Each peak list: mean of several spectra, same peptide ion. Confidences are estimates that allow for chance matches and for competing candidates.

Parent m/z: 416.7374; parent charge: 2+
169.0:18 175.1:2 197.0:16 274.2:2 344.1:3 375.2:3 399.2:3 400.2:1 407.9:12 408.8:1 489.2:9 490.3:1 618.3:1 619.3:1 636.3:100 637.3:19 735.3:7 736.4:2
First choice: PVFNTVR (99%)
PTMs: none
Formula: C38H61N11O10
Bond coverage: 6 of 6
Protein match: Succinate--CoA ligase [ADP-forming] subunit alpha (sucD, P0AGE9)
Order not shown by the fragments: none
Ions assigned:
- 169.0: a2
- 175.1: y1
- 197.0: b2
- 274.2: y2
- 344.1: b3
- 375.2: y3
- 407.9: precursor-H2O++
- 489.2: y4
- 490.3: y4 isotope
- 618.3: y5-H2O
- 619.3: y5-NH3
- 636.3: y5
- 637.3: y5 isotope
- 735.3: y6
- 736.4: y6 isotope

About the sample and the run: The biological material was derived from Escherichia coli. Method used for fragmentation: CID. Fragment m/z values are accurate only to about 0.5.